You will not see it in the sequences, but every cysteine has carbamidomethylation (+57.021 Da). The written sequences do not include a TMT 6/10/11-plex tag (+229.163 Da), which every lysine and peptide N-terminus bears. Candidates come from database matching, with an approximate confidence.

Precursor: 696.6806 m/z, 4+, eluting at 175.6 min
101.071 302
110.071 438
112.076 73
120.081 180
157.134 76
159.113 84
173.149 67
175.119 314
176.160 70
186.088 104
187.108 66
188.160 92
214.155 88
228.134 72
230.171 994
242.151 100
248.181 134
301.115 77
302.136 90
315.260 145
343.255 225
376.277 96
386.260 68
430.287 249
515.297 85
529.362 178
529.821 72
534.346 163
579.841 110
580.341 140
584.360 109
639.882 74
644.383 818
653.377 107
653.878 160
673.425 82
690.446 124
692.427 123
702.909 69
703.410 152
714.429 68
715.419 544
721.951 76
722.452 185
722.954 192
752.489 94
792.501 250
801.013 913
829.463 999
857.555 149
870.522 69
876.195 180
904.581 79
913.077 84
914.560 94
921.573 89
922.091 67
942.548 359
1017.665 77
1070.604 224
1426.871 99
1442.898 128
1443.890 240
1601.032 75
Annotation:
175.119 → y1
690.446 → y4
904.581 → y6
1017.665 → y7
752.489 → y9++
1601.032 → y10
801.013 → y10++
534.346 → y10+++
857.555 → y11++
343.255 → b1
430.287 → b2
529.362 → b3
644.383 → b4
715.419 → b5
829.463 → b6
942.548 → b7
1070.604 → b8
673.425 → y4-NH3
792.501 → y10-NH3++
913.077 → y12-NH3++
315.260 → a1
692.427 → parent-NH3++++
159.113 → internal SV-CO
186.088 → internal AN
187.108 → internal SV
214.155 → internal LQ-CO
228.134 → internal NL
242.151 → internal LQ
301.115 → internal DAN
302.136 → internal SVD
584.360 → internal PKE
101.071 → imm Q
230.171 → whole tag
Sequence: LSVDANLQIPKELTLASKR
Assignment confidence: almost certain
Calculated monoisotopic mass: 2782.6889 Da; Mass error: +1.6 ppm; Measured neutral mass: 2782.693 Da

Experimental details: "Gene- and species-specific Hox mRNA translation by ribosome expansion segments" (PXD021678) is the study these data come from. Sample origin: Mus musculus. Conditions of this sample: strain: C3H/10T1/2; material: cell lysate; extract: 4xS1m aptamer RNA pulldown, RNase A eluate. Enzymatic digestion was performed using trypsin. Mass spectrometer: LTQ Orbitrap Elite. Fragmentation method: HCD.